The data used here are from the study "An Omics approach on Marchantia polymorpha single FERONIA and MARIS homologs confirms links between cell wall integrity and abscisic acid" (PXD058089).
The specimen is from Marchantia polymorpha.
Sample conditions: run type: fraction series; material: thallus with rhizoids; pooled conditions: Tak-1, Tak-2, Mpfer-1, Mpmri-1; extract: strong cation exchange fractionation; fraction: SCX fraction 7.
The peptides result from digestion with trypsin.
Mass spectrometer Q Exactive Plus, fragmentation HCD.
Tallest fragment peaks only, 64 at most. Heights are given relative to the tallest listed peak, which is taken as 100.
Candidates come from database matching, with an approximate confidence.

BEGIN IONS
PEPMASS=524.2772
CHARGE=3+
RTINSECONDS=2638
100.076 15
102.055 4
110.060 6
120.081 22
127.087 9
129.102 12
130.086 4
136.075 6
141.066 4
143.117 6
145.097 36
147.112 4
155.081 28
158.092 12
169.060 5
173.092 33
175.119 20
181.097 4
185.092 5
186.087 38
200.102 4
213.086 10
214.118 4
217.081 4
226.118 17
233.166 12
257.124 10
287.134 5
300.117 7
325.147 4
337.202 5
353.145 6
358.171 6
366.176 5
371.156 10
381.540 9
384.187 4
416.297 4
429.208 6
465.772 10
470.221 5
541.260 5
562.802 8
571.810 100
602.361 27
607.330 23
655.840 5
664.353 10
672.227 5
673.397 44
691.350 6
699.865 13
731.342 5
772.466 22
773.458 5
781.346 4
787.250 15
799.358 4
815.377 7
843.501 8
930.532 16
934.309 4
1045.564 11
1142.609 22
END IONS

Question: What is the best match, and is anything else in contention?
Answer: ATANAPDSAVAGELKR [very high, 99%]

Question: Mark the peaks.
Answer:
m/z 102.06: imm(E)
m/z 145.10: a2
m/z 155.08: b2-H2O
m/z 158.09: y1-NH3
m/z 173.09: b2
m/z 175.12: y1
m/z 185.09: int(PD-CO)
m/z 186.09: int(AN)
m/z 213.09: int(PD)
m/z 226.12: b3-H2O
m/z 257.12: int(ANA)
m/z 287.13: int(TAN)
m/z 300.12: int(PDS)
m/z 337.20: y6++
m/z 358.17: b4
m/z 371.16: int(APDS)
m/z 416.30: y3
m/z 429.21: b5
m/z 465.77: y9++
m/z 470.22: int(PDSAV)
m/z 541.26: int(PDSAVA)
m/z 562.80: y11-H2O++
m/z 571.81: y11++
m/z 602.36: y5
m/z 607.33: y12++
m/z 655.84: y13-NH3++
m/z 664.35: y13++
m/z 673.40: y6
m/z 691.35: y14-NH3++
m/z 699.87: y14++
m/z 772.47: y7
m/z 781.35: b9-H2O
m/z 799.36: b9
m/z 843.50: y8
m/z 930.53: y9
m/z 1045.56: y10
m/z 1142.61: y11